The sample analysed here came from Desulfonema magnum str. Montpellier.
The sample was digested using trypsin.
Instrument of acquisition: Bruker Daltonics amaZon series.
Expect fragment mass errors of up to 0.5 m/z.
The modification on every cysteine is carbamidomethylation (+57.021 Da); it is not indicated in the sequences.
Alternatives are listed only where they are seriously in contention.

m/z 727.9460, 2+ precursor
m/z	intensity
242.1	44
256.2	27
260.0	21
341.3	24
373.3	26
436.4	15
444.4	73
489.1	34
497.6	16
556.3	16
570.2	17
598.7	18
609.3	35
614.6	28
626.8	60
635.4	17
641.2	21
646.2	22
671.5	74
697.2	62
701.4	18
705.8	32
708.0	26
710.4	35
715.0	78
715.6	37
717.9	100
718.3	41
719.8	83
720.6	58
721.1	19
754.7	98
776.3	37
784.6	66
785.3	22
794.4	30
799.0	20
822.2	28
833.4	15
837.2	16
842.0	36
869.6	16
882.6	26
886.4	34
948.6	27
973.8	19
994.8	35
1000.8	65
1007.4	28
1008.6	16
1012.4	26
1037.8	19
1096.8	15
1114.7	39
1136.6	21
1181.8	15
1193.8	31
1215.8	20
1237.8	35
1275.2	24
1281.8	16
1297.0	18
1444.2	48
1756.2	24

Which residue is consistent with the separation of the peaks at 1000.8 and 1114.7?
The separation is 113.9, consistent with asparagine (N) at residue mass 114.0.

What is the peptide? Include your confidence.
IKVNTDQLVAVVR
How sure: high

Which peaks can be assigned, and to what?
373.3 y3 | 444.4 y4 | 784.6 y7 | 1000.8 y9 | 1114.7 y10 | 341.3 b3 | 671.5 b6 | 1181.8 b11 | 641.2 b12^2+ | 256.2 y2-18 | 882.6 y8-17 | 598.7 y11-18^2+